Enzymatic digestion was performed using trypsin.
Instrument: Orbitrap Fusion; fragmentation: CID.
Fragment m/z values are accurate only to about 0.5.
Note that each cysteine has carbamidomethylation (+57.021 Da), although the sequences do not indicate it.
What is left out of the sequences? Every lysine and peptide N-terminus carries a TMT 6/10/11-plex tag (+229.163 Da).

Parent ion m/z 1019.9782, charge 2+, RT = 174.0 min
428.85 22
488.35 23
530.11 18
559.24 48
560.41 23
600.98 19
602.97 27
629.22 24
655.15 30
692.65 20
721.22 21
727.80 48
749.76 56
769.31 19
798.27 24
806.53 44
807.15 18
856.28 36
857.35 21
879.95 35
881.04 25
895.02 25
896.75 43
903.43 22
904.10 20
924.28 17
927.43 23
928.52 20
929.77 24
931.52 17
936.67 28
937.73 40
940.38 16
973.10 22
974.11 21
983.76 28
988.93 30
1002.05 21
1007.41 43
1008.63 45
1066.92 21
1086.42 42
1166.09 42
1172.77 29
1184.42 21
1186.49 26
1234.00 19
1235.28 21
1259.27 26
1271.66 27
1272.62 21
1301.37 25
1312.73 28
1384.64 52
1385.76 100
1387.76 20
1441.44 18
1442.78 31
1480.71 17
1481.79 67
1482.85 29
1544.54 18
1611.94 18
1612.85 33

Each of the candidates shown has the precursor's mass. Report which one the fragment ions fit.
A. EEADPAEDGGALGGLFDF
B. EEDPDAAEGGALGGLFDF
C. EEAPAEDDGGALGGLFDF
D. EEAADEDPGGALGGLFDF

Choice C, EEAPAEDDGGALGGLFDF. Counting the matched b and y ions gives 10 for A, 9 for B, 13 for C and 11 for D.

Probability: 0.99
Peak assignments: [(488.35, "b2"), (559.24, "b3"), (560.41, "b3 isotope"), (655.15, "y6"), (856.28, "b6"), (857.35, "b6 isotope"), (896.75, "y9"), (1086.42, "b8"), (1271.66, "b11"), (1272.62, "b11 isotope"), (1312.73, "y13"), (1384.64, "b12"), (1480.71, "y15"), (1611.94, "b15")]